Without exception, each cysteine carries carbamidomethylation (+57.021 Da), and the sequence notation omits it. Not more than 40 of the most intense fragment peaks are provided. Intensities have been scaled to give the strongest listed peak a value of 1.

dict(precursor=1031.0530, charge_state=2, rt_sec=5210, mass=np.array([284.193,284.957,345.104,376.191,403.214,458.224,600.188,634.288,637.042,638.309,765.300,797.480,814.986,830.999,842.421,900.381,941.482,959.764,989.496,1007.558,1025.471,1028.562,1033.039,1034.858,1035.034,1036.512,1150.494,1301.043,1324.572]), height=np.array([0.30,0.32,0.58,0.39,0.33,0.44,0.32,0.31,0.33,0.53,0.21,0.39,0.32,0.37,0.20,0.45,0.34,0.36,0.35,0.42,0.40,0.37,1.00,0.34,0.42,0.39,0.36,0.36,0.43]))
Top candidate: QAIGLLPENALVGFVSFGTQ
Assignment confidence: 0.60
Fragment matches: y6 at 638.309, b10 at 1007.558, y9 at 941.482, y8 at 842.421

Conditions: Species: Arabidopsis thaliana. The study asks how the kinetochore protein KNL2 is degraded in Arabidopsis and tests the role of the APC/C ubiquitin ligase. Tagged KNL2 was affinity-purified from Arabidopsis suspension cells, and the co-purified proteins were identified by gel-based LC-MS/MS to find interaction partners, including ubiquitin-pathway proteins. Conditions of this sample: extract: IgG bead affinity purification, in-gel tryptic digest. The proteins underwent trypsin digestion. Acquired on maXis.